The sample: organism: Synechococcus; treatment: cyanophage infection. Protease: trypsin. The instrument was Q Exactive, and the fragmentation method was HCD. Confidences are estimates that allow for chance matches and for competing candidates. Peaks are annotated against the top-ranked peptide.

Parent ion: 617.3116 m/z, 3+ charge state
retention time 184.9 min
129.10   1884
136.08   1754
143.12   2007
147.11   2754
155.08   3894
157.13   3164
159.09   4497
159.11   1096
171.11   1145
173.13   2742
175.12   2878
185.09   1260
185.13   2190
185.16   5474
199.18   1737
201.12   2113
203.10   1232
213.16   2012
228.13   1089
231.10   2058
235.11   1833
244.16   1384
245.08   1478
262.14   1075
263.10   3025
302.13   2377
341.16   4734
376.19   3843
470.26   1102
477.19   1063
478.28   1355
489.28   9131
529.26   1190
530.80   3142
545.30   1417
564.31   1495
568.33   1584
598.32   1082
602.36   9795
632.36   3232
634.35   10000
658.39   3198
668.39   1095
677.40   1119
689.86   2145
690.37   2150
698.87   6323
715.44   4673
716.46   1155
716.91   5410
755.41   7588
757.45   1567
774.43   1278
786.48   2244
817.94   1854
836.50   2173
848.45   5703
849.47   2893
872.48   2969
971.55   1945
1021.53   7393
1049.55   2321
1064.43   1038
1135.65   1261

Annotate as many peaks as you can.
175.12 [y1], 203.10 [a2], 231.10 [b2], 302.13 [b3], 376.19 [y3], 489.28 [y4], 529.26 [b5], 602.36 [y5], 715.44 [y6], 786.48 [y7]

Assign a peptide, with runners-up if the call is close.
TEAVQSGFDEALLLNSR (99%)

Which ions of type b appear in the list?
b2, b3 and b5.